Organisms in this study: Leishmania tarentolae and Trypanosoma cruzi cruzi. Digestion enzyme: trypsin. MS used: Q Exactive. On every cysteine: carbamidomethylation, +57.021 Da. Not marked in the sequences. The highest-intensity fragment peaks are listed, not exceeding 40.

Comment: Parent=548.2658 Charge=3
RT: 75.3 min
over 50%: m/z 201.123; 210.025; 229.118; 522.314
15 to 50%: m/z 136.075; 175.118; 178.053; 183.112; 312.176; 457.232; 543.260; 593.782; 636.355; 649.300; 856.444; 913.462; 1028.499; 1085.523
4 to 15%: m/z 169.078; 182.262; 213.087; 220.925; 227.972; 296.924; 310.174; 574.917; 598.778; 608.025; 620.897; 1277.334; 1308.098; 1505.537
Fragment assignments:
a2: 201.12
y4: 522.31
b2: 229.12
y5: 636.36
y11²⁺: 593.78
y8: 913.46
y1: 175.12
y2: 312.18
y12-H2O²⁺: 649.30
y7: 856.44
b4: 457.23
y10: 1085.52
y10²⁺: 543.26
y9: 1028.50
imm Y: 136.08
b3-H2O: 310.17
Potential peptides:
* EVVETGDGGYNPLHR (prob. 99%)
PTMs: none
Molecular formula: C70H107N21O25
Calculated monoisotopic mass: 1641.7747 Da
Bond coverage: 10 of 14
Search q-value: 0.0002
Measured neutral mass: 1641.776 Da